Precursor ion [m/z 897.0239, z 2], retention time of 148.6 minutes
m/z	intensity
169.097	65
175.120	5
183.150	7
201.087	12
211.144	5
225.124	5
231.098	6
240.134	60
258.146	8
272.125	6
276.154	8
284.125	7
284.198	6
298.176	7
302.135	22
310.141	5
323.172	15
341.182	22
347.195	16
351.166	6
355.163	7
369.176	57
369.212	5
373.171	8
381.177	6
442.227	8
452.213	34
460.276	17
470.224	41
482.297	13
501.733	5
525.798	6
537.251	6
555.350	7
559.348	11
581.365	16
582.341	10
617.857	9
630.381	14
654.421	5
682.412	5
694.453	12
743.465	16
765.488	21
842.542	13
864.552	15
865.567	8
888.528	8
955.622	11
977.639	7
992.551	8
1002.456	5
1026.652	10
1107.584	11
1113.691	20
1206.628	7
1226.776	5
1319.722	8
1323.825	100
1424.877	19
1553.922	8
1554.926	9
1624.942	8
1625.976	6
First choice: PAAETPLSALVLAVLAEK
Estimated confidence: high
Chemical formula: C82H141N19O25
Calculated monoisotopic mass: 1792.0346 Da
Mass error: -0.8 ppm
Bond coverage: 15 of 17
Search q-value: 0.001
From protein: Succinate-semialdehyde dehydrogenase (gabD-2, Q5LN84)
Residues: 201-218
Species: Ruegeria pomeroyi
Stretches of unproven order: P1-A2, E17-K18
Fragment annotation:
169.097	65	b2
175.120	5	unknown
183.150	7	int(PL-CO)
201.087	12	int(AE)
211.144	5	int(PL)
225.124	5	unknown
231.098	6	int(ET)
240.134	60	b3
258.146	8	y2-H2O
272.125	6	int(AAE)
276.154	8	y2
284.125	7	int(AET-H2O)
284.198	6	int(ALV)
298.176	7	int(PLS)
302.135	22	int(AET)
310.141	5	unknown
323.172	15	unknown
341.182	22	a4
347.195	16	y3
351.166	6	b4-H2O
355.163	7	unknown
369.176	57	b4
369.212	5	int(PLSA)
373.171	8	int(AAET)
381.177	6	unknown
442.227	8	a5
452.213	34	b5-H2O
460.276	17	y4
470.224	41	b5
482.297	13	int(PLSAL)
501.733	5	unknown
525.798	6	unknown
537.251	6	unknown
555.350	7	unknown
559.348	11	y5
581.365	16	int(PLSALV)
582.341	10	unknown
617.857	9	unknown
630.381	14	y6
654.421	5	unknown
682.412	5	unknown
694.453	12	unknown
743.465	16	y7
765.488	21	unknown
842.542	13	y8
864.552	15	unknown
865.567	8	unknown
888.528	8	p-NH3++
955.622	11	y9
977.639	7	unknown
992.551	8	unknown
1002.456	5	unknown
1026.652	10	y10
1107.584	11	unknown
1113.691	20	y11
1206.628	7	unknown
1226.776	5	y12
1319.722	8	unknown
1323.825	100	y13
1424.877	19	y14
1553.922	8	y15
1554.926	9	y15 13C
1624.942	8	y16
1625.976	6	unknown

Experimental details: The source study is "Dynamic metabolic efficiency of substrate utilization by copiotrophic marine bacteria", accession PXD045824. Organisms in this study: Alteromonas macleodii and Ruegeria pomeroyi DSS-3. The proteins underwent trypsin digestion. Source instrument: Orbitrap Fusion.